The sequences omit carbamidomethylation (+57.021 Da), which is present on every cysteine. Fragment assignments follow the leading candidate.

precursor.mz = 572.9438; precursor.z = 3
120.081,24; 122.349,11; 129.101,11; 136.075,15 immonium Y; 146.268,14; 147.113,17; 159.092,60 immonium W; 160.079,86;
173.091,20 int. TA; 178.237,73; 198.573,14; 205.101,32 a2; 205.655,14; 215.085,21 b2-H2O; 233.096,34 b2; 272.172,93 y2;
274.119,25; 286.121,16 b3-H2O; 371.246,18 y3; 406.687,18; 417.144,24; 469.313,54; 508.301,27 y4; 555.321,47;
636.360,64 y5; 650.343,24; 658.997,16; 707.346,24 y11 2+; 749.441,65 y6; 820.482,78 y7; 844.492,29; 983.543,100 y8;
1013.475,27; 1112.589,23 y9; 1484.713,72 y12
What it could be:
1. MTADWEYALQHVPR - 99%
Modified residues: none
Molecular formula: C77H113N21O22S
Calculated monoisotopic mass: 1715.8090 Da
Share of listed intensity explained: 59%
Cleavages seen: 10 of 13
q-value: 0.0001
Protein match: RNA (guanine-9-)-methyltransferase domain-containing protein 1 (LOC113501930, A0A7E5WF67)
Protein positions: 348-361
Organism: Trichoplusia ni
Neutral mass: 1715.810 Da
Order taken from the database: M1-T2, D4-W5, P13-R14

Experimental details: Species listed for the study: Spodoptera frugiperda and Trichoplusia ni. Conditions of this sample: strain: High Five; material: cells; extract: tryptic peptides, high pH reversed-phase prefractionated; method: MaxQuant Andromeda peak list, HCD FTMS. For digestion, trypsin was used. Fragment peaks have been charge-reduced to 1+ wherever their charge could be determined.